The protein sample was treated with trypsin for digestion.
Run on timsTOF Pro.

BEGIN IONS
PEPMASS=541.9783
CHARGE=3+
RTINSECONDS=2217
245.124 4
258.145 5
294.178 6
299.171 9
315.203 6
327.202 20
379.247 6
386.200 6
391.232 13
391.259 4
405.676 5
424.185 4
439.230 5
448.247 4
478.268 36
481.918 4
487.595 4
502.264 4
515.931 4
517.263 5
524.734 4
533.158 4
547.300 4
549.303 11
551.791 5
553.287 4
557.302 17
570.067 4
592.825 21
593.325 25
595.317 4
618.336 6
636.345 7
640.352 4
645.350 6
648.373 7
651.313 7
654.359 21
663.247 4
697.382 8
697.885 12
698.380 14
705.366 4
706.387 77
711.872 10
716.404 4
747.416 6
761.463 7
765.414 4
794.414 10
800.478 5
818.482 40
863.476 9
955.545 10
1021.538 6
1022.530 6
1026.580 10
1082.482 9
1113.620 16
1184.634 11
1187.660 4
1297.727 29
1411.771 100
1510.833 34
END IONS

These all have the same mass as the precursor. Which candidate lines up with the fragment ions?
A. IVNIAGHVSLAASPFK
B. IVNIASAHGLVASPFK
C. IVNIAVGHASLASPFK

B, IVNIASAHGLVASPFK. Matches (b and y ions) = 13 for A, 19 for B and 13 for C.

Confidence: 0.99
Explained peaks:
258.145  internal-VAS
294.178  y2
299.171  internal-NIA
327.202  b3
391.232  y3
478.268  y4
549.303  y5
557.302  y11^2
592.825  y12^2
593.325  y12^2 13C
640.352  y13-H2O^2
648.373  y6
697.382  y14-H2O^2
697.885  y14-NH3^2
698.380  y14-NH3^2 13C
706.387  y14^2
747.416  y15-NH3^2
761.463  y7
800.478  y8-H2O
818.482  y8
863.476  b9
955.545  y9
1026.580  y10
1113.620  y11
1184.634  y12
1297.727  y13
1411.771  y14
1510.833  y15